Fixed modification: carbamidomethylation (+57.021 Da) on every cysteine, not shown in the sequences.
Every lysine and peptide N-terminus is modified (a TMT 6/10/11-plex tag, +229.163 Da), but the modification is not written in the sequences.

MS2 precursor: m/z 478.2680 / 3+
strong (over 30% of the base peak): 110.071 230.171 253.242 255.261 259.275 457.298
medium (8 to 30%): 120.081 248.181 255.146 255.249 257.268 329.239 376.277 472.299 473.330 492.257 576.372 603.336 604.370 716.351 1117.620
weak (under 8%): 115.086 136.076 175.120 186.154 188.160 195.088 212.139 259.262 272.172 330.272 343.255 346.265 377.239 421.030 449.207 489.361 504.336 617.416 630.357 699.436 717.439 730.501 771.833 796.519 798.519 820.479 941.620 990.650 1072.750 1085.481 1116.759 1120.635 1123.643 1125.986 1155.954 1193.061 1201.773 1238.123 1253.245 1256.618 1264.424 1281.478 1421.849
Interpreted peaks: 175.120 is y1 +R, 272.172 is y2 +P, 492.257 is y4 +GY, 716.351 is y6 +SH, 329.239 is b1 +V, 457.298 is b2 +Q, 604.370 is b3 +F, 255.146 is y2-NH3, 699.436 is b4-H2O, 576.372 is a3, 110.071 is imm. H, 120.081 is imm. F, 136.076 is imm. Y, 230.171 is whole tag
Top hit: VQFLSHGYPR (confident)
PTMs: only the fixed ones
Calculated mass: 1431.7826 Da
Precursor mass error: -0.3 ppm
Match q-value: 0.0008
Neutral mass: 1431.782 Da

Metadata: The sample derives from Mytilus galloprovincialis. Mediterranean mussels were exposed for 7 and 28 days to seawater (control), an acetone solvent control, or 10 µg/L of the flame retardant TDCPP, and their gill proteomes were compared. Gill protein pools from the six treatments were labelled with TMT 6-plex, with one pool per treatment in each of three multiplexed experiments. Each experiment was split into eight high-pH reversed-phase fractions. Conditions of this sample: run type: fraction series; material: gills; mixed conditions: control, solvent control (acetone) and TDCPP 10 µg/L at 7 and 28 days; extract: high pH reversed-phase peptide fraction; fraction: fraction 8. Protease used: trypsin. What were the spectra measured on? LTQ Orbitrap Elite.